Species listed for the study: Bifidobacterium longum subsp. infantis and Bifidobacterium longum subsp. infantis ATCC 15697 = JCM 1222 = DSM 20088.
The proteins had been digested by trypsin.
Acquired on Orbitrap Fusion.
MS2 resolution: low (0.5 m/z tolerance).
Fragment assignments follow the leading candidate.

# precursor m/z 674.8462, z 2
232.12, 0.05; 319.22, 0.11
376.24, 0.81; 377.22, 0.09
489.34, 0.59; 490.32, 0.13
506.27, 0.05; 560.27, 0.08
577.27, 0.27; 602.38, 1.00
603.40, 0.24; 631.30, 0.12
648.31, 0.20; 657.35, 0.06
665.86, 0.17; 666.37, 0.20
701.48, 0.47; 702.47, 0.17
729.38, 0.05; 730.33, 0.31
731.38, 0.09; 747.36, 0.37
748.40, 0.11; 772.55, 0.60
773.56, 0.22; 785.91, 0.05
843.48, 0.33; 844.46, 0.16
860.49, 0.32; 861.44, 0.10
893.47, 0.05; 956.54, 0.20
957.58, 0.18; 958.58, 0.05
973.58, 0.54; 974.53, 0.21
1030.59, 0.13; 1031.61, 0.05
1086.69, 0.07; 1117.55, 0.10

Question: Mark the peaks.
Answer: 232.12 -> y2+ +GR, 319.22 -> y3+ +S, 376.24 -> y4+ +G, 489.34 -> y5+ +L, 602.38 -> y6+ +I, 701.48 -> y7+ +V, 772.55 -> y8+ +A, 843.48 -> y9+ +A, 957.58 -> y10+ +N, 1086.69 -> y11+ +E, 506.27 -> b4+, 577.27 -> b5+ +A, 648.31 -> b6+ +A, 747.36 -> b7+ +V, 860.49 -> b8+ +I, 973.58 -> b9+ +L, 1030.59 -> b10+ +G, 1117.55 -> b11+ +S, 560.27 -> b5-NH3+, 631.30 -> b6-NH3+, 729.38 -> b7-H2O+, 730.33 -> b7-NH3+, 956.54 -> b9-NH3+, 665.86 -> p-H2O++, 377.22 -> y4+ isotope, 490.32 -> y5+ isotope, 603.40 -> y6+ isotope, 702.47 -> y7+ isotope, 731.38 -> b7-NH3+ isotope, 748.40 -> b7+ isotope, 773.56 -> y8+ isotope, 844.46 -> y9+ isotope, 861.44 -> b8+ isotope, 958.58 -> y10+ isotope, 974.53 -> b9+ isotope, 1031.61 -> b10+ isotope

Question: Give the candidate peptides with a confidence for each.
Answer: FDENAAVILGSGR
Estimated confidence: confident, 99%

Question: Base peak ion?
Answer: The signal at m/z 602.38 is annotated y6+: the last 6 residues (ILGSGR), charge 1+.

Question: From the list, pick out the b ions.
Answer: b4, b5, b6, b7, b8, b9, b10 and b11.

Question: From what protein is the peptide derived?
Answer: Large ribosomal subunit protein uL14 (rplN, B7GND0, Bifidobacterium longum), residues 79 to 91.